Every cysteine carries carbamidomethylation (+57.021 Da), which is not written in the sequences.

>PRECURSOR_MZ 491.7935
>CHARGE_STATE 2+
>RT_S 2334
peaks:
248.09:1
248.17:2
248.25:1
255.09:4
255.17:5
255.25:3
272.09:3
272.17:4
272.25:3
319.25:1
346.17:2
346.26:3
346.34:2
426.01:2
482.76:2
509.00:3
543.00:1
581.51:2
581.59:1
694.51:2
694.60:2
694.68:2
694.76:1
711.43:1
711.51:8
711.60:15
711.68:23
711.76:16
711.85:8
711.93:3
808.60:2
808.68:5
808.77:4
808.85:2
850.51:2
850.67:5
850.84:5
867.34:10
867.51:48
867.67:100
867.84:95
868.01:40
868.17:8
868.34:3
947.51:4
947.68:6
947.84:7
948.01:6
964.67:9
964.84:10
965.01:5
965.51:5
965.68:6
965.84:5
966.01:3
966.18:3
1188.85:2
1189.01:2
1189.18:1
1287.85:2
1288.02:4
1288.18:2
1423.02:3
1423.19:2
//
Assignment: DRPVLLNR (prob. 0.90)
Molecular formula: C42H75N15O12
Theoretical neutral mass: 981.5720 Da
Precursor error: +0.5 ppm
Measured neutral mass: 981.572 Da
Stretches of unproven order: P3-L5, L6-N7
Explained peaks: {"y(6)": 711.68, "y(7) +R": 867.67, "b(5)": 581.51, "b(7) +LN": 808.68, "y(7)-17": 850.67, "b(2)-17": 255.17}

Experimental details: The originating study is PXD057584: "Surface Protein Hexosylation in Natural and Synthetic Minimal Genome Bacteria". Species in the dataset: Mycoplasmoides genitalium G37 and Mycoplasma mycoides subsp. capri str. GM12. Enzyme: trypsin. MS instrument: LTQ Orbitrap Velos Pro. Fragment m/z values are accurate only to about 0.5.